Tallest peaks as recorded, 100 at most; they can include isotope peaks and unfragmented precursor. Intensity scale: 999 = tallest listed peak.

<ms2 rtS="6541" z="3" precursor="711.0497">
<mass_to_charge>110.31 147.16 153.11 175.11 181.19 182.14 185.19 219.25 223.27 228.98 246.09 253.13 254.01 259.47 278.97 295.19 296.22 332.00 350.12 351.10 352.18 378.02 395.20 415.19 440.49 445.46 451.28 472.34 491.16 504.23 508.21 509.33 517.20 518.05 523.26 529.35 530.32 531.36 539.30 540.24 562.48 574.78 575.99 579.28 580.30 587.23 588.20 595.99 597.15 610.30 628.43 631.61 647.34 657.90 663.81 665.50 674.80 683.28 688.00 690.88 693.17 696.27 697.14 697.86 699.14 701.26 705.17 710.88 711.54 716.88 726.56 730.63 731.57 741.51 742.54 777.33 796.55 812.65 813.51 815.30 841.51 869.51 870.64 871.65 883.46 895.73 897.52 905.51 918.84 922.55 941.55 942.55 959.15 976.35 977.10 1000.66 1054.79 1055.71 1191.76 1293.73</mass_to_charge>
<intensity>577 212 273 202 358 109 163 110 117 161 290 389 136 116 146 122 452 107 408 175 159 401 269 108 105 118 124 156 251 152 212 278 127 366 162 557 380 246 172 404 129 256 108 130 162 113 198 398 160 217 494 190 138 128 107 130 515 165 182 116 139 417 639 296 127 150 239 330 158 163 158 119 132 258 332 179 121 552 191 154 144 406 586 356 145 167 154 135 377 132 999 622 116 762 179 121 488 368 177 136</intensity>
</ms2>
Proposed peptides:
#1 [Carbamyl]-HDVIAFLTHLAEIVGPEAR (85%)
#2 something unlisted (15%)
PTMs: carbamylation on the N-terminus
Elemental formula: C96H151N27O28
Intensity explained: 43%
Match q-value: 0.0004
Measured neutral mass: 2130.127 Da
Order taken from the database: L7-T8, P16-A18
Ion assignments:
y1 +R: 175.11
y4 +PEA: 472.34
y5 +G: 529.35
y6 +V: 628.43
y7 +I: 741.51
y8 +E: 870.64
y9 +A: 941.55
y10 +L: 1054.79
y11 +H: 1191.76
y14²⁺ +FLT: 777.33
y15²⁺ +A: 812.65
y17²⁺ +VI: 918.84
y18²⁺ +D: 976.35
b1 +[Carbamyl]-H: 181.19
b2 +D: 296.22
b3 +V: 395.20
b6 +IAF: 726.56
b9²⁺ +LTH: 539.30
b10²⁺ +L: 595.99
b11²⁺ +A: 631.61
b12²⁺ +E: 696.27
b8-H2O: 922.55
a1: 153.11
parent-H2O³⁺: 705.17
immonium H: 110.31
y8 isotope: 871.65
y9 isotope: 942.55
y10 isotope: 1055.71

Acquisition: The sample derives from Methylorubrum extorquens PA1. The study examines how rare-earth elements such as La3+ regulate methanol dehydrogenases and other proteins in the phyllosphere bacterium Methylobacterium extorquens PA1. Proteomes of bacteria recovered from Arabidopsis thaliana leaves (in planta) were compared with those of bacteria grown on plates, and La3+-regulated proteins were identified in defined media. Sample conditions: strain: PA1; material: bacterial cells. The digest was prepared with trypsin. The instrument was Orbitrap Fusion, and the fragmentation method was HCD. Low-resolution MS/MS; allow 0.5 m/z on fragment masses.